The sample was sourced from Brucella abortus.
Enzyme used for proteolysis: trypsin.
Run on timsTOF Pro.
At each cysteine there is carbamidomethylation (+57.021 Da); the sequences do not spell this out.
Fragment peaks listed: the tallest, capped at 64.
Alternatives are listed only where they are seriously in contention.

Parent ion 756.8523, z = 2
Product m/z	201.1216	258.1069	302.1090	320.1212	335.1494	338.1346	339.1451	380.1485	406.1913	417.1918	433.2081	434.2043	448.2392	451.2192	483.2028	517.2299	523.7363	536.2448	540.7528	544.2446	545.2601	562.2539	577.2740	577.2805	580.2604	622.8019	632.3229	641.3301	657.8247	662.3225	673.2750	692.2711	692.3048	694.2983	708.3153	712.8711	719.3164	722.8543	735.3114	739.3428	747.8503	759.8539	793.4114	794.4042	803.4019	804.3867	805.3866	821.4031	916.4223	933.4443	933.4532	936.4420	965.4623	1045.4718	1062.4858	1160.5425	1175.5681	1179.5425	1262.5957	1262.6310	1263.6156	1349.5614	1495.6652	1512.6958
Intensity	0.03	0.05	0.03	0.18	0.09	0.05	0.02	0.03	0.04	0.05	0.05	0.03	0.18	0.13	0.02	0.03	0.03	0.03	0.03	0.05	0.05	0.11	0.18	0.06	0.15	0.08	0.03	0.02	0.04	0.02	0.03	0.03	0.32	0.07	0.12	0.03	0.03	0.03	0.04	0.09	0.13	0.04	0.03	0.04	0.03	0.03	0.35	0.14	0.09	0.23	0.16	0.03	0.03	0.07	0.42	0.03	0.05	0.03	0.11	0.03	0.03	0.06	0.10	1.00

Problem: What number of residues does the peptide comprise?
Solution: Its length is 12 residues.

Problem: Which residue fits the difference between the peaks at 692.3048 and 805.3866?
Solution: The peaks are 113.0818 apart, matching leucine or isoleucine (L/I) with residue mass 113.0841.

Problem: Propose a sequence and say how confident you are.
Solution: YSSLEQLDEICR (confidence 98%)

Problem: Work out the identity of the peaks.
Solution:
- y2, 335.1494
- y3, 448.2392
- y4, 577.2740
- y5, 692.3048
- y6, 805.3866
- y7, 933.4443
- y8, 1062.4858
- y9, 1175.5681
- y10, 1262.5957
- b3, 338.1346
- b4, 451.2192
- b5, 580.2604
- b6, 708.3153
- b7, 821.4031
- b8, 936.4420
- y7-NH3, 916.4223
- y8-NH3, 1045.4718
- y10-H2O++, 622.8019
- b3-H2O, 320.1212
- b4-H2O, 433.2081
- b5-H2O, 562.2539
- b7-H2O, 803.4019
- b7-NH3, 804.3867
- b10-H2O, 1160.5425
- a7, 793.4114
- parent-H2O++, 747.8503
- parent, 1512.6958
- internal-SL, 201.1216
- internal-EQ, 258.1069

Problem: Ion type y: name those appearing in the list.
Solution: y2, y3, y4, y5, y6, y7, y8, y9 and y10.

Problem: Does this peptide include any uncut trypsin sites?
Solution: No, none.

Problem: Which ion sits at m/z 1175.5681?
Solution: You are looking at y9 at m/z 1175.5681, which corresponds to the last 9 residues (LEQLDEICR), charge 1+.